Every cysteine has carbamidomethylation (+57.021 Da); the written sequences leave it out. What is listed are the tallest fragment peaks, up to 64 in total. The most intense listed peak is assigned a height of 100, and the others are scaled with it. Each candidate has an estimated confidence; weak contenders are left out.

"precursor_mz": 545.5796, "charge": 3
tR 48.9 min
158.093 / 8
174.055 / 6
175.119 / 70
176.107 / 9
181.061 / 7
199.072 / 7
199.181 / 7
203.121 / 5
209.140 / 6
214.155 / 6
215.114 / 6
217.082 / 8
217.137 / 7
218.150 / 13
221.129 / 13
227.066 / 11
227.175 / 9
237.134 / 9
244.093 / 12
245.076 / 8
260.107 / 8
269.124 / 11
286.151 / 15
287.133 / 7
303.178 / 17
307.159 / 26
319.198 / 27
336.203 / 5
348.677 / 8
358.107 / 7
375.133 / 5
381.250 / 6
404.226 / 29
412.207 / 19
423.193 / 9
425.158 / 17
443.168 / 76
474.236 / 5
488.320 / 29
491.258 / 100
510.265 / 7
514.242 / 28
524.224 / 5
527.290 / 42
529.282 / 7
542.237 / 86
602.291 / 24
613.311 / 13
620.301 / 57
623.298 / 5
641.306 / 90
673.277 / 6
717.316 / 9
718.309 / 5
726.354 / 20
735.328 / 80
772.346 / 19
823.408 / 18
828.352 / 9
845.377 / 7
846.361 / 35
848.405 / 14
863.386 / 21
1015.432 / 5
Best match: SW[Dioxidation]HVVMQDESTQR
Confidence in the match: probable, 85%
Monoisotopic mass: 1633.7155 Da
Mass error: +0.9 ppm
Share of listed intensity explained: 72%
Cleavages seen: 10 of 12
Measured neutral mass: 1633.717 Da
Residues the ladder does not order: S1-H3
Annotation:
175.12 → y1
303.18 → y2
404.23 → y3
491.26 → y4
620.30 → y5
735.33 → y6
863.39 → y7
443.17 → b3
542.24 → b4
641.31 → b5
772.35 → b6
1015.43 → b8
158.09 → y1-NH3
286.15 → y2-NH3
474.24 → y4-NH3
602.29 → y5-H2O
717.32 → y6-H2O
845.38 → y7-H2O
846.36 → y7-NH3
423.19 → y7-H2O++
425.16 → b3-H2O
524.22 → b4-H2O
623.30 → b5-H2O
514.24 → a4
613.31 → a5
199.07 → int ES-H2O
209.14 → int HV-CO
217.08 → int ES
227.07 → int DE-H2O
237.13 → int HV
244.09 → int QD
245.08 → int DE
260.11 → int MQ
336.20 → int HVV
375.13 → int MQD

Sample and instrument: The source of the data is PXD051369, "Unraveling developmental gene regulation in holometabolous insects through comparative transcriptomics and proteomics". Taxonomy: Bombyx mori. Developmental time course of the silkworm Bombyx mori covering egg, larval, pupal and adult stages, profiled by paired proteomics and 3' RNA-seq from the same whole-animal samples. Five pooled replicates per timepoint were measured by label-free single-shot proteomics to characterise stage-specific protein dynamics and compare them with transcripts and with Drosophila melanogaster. The sample: material: whole animal; time: egg, freshly laid (white); stage: egg. The digest was prepared with trypsin. How were the spectra acquired? On Orbitrap Exploris 480, using HCD.